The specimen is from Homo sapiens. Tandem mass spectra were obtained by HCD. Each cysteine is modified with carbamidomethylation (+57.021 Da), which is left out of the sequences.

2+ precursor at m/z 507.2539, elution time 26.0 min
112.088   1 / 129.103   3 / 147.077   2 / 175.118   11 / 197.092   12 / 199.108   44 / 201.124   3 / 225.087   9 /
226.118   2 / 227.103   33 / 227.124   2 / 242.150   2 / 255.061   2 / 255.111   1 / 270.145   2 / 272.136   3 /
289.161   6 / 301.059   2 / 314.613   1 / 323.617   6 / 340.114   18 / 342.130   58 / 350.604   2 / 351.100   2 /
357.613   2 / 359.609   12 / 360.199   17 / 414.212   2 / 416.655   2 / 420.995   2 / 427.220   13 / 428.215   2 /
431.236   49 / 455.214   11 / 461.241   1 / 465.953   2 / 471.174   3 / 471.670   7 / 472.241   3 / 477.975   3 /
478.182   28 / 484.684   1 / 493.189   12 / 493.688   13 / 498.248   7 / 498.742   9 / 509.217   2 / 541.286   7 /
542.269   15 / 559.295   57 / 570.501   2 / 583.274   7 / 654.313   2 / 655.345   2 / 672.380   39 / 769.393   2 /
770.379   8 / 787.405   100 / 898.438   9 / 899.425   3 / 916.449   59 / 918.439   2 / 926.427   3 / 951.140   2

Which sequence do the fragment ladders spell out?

The precursor appears at m/z 507.2539 with charge 2+; its neutral mass is 1012.493 Da.

The y-ion series, read from the C-terminus, with a start of 19.018 (water plus a proton):
y1 175.118: +156.100 = R
y2 289.161: +114.043 = N
y3 360.199: +71.038 = A
y4 431.236: +71.037 = A
y5 559.295: +128.059 = Q
y6 672.380: +113.085 = L/I
y7 787.405: +115.025 = D
y8 916.449: +129.044 = E
From the last y ion up to MH+: 97.05 = P

b series | from N-terminus | start H+ (1.007):
b2 227.103: +226.096 = a gap (could be E + P, in either order)
b3 342.130: +115.027 = D
b4 455.214: +113.084 = L/I
b5 583.274: +128.060 = Q
b6 654.313: +71.039 = A
From: last b ion; to: whole peptide (MH+ - H2O); difference: 341.18 = an unresolved gap

Peptide matched to the spectrum: PEDLQAANR, computed mass 1012.494 Da. These steps cannot tell L from I.

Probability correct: 99%
Interpreted peaks: imm R-17 112.088, y1 175.118, a2 199.108, b2 227.103, int LQ 242.150, y2-17 272.136, y2 289.161, b3 342.130, y3 360.199, y4-17 414.212, a4 427.220, int DLQA 428.215, y4 431.236, b4 455.214, precursor-18^2 498.248, precursor-17^2 498.742, y5-17 542.269, y5 559.295, b5 583.274, b6 654.313, y6 672.380, y7-18 769.393, y7-17 770.379, y7 787.405, y8-18 898.438, y8-17 899.425, y8 916.449